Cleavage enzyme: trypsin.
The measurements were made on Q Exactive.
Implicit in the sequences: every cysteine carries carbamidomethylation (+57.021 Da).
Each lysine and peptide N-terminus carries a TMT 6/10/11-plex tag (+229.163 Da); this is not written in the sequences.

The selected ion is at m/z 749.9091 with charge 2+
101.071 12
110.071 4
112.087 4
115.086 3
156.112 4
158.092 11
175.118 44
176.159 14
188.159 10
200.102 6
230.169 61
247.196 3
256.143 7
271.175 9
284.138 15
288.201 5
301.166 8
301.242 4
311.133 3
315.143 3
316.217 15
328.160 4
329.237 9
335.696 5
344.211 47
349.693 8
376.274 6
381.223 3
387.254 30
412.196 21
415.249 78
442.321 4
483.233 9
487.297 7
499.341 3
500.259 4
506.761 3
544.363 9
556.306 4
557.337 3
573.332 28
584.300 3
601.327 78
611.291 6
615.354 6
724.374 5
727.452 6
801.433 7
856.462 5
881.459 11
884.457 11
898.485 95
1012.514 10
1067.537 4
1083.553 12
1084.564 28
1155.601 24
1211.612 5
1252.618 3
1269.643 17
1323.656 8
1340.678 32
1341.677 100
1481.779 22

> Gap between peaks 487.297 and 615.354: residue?
Spacing 128.057 -> glutamine (Q), residue mass 128.059.

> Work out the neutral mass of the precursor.
1497.804 Da, calculated as (m/z − 1.00728) × 2.

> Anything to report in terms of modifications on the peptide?
No, none to report.

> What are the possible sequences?
NAWPWQAQLR
ID confidence: 99%

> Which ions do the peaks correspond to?
175.12: y1, 288.20: y2, 487.30: y4, 615.35: y5, 801.43: y6, 898.49: y7, 1084.56: y8, 1155.60: y9, 344.21: b1, 415.25: b2, 601.33: b3, 884.46: b5, 1012.51: b6, 1083.55: b7, 1211.61: b8, 158.09: y1-NH3, 271.18: y2-NH3, 881.46: y7-NH3, 1067.54: y8-NH3, 584.30: b3-NH3, 316.22: a1, 387.25: a2, 573.33: a3, 856.46: a5, 200.10: internal-QA, 256.14: internal-WP-CO, 284.14: internal-WP, 315.14: internal-WQ, 328.16: internal-QAQ, 412.20: internal-PWQ, 483.23: internal-PWQA, 611.29: internal-PWQAQ, 724.37: internal-PWQAQL, 101.07: Imm-Q, 112.09: Imm-R-NH3, 230.17: cleaved tag

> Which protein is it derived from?
Peptidase S1 domain-containing protein (NEMVEDRAFT_v1g218669, A7SWQ5), residues 16 to 25 (shared; other genes: 1).